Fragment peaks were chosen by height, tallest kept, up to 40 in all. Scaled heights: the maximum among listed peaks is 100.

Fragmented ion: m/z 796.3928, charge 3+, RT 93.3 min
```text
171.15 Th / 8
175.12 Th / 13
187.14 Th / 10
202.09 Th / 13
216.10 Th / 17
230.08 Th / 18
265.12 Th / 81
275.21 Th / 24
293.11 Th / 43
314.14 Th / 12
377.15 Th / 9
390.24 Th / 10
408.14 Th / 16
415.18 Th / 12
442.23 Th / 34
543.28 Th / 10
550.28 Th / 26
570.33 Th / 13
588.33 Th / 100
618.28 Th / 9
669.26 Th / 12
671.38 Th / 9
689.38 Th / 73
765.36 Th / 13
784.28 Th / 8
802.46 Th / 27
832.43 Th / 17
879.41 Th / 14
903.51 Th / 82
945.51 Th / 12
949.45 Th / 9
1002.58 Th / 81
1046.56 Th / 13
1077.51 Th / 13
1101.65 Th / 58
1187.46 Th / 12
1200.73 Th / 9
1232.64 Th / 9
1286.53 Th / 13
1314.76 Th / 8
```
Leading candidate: YEDNFDSTTNVVVTITPTDKK
Confidence: high, 99%
Chemical formula: C104H163N25O39
Error: +1.1 ppm
Observed mass: 2386.157 Da
Peaks accounted for: y5 = 588.33, y8 = 903.51, y9 = 1002.58, a2 = 265.12, y6 = 689.38, y10 = 1101.65, b2 = 293.11, int PTDK = 442.23, y7 = 802.46, y2 = 275.21, int DN = 230.08, int TN = 216.10, b3 = 408.14, y5-H2O = 570.33, b11 = 1286.53, int TPTD = 415.18, b5 = 669.26, b10 = 1187.46, int PTD = 314.14, y3 = 390.24, y11 = 1200.73, int DNF = 377.15, y6-H2O = 671.38, b6 = 784.28, y12 = 1314.76

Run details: Species sampled: Glycine max. Sample details: material: leaf; setting: growth chamber, vermiculite; time: 28 days after planting. Digested with trypsin. Which instrument? Q Exactive HF.